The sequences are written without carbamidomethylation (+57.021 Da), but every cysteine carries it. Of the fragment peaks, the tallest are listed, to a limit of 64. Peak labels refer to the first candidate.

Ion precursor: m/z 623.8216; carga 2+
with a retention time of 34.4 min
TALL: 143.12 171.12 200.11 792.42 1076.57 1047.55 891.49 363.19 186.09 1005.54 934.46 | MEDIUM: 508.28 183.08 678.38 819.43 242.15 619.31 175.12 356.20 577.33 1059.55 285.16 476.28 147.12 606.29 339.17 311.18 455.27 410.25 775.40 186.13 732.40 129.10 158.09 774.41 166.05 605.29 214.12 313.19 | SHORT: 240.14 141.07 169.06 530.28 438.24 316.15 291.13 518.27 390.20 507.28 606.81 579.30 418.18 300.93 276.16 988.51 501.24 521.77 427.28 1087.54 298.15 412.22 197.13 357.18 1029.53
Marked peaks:
y1 +K	147.12
y3 +QD	390.20
y4 +Q	518.27
y5 +T	619.31
y6 +L	732.40
y7 +S	819.43
y8 +D	934.46
y9 +L	1047.55
b2 +AQ	200.11
b3 +L	313.19
y1-H2O	129.10
y4-NH3	501.24
y9-H2O	1029.53
y10-H2O++	579.30
b2-NH3	183.08
internal-LDS-H2O	298.15
internal-LDS	316.15
internal-QLD	357.18
Matches:
1. AQLDSLTQQDK (confidence 90%)
PTMs: none
Error: +6.9 ppm
Bond coverage: 8 of 10
Measured neutral mass: 1245.629 Da
Probably co-isolated: AVANVNTTISEK, charge 2, m/z 623.84; its peaks: b2 171.12, b3 242.15, y2 276.16, b4 356.20, y3 363.19, b5 455.27, y4 476.28, y5 577.33, y6 678.38, y7 792.42, y8 891.49, y9 1005.54, y10 1076.57

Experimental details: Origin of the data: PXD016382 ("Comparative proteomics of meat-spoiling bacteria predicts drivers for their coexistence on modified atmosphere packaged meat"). Sample details: material: bacterial cells; medium: meat simulation medium; time: exponential growth phase. Proteolysis was carried out with trypsin. Instrument: Q Exactive HF-X, HCD.